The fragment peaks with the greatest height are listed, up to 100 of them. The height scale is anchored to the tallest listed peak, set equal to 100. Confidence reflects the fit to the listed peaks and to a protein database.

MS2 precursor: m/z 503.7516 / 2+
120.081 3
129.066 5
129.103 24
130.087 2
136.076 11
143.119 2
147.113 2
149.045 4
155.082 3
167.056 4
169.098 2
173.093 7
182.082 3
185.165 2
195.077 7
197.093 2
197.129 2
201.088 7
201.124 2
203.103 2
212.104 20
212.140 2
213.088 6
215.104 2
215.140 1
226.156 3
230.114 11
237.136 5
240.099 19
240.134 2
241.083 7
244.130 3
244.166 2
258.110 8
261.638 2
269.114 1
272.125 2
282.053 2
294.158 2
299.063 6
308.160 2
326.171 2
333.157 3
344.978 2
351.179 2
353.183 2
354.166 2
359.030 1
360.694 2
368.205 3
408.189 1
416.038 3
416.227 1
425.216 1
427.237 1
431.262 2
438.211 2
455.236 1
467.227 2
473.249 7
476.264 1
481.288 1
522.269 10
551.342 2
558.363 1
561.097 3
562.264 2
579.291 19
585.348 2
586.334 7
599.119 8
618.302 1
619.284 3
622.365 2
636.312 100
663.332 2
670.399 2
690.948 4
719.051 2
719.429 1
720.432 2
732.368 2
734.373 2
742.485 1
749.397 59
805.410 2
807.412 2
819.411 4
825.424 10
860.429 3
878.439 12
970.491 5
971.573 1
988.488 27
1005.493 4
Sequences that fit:
#1 QEIGGPRSY - 0.99
Mods: none; Molecular formula: C43H67N13O15; Cleavages seen: 8 of 8; From protein: Alpha-galactosidase A (GLA, P06280); Position in protein: 357-365; Species: Homo sapiens; Precursor neutral mass: 1005.489 Da; Residues whose order the peaks leave open: none
What each peak is: 182.082 y1; 269.114 y2; 425.216 y3; 522.269 y4; 261.638 y4^2; 579.291 y5; 636.312 y6; 749.397 y7; 878.439 y8; 258.110 b2; 825.424 b8; 408.189 y3-NH3; 562.264 y5-NH3; 618.302 y6-H2O; 619.284 y6-NH3; 732.368 y7-NH3; 860.429 y8-H2O; 240.099 b2-H2O; 241.083 b2-NH3; 353.183 b3-H2O; 354.166 b3-NH3; 467.227 b5-H2O; 360.694 b7-H2O^2; 807.412 b8-H2O; 230.114 a2; 155.082 internal-GP; 212.104 internal-GGP; 368.205 internal-GGPR; 136.076 imm. Y

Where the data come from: Biological source: Homo sapiens. Sample details: material: lung tumor tissue; clinical group: non-small cell lung carcinoma; extract: MHC class I immunoprecipitation (W6/32), eluted peptides. Take into account that no protease digestion was applied to these peptides. Data acquired on orbitrap.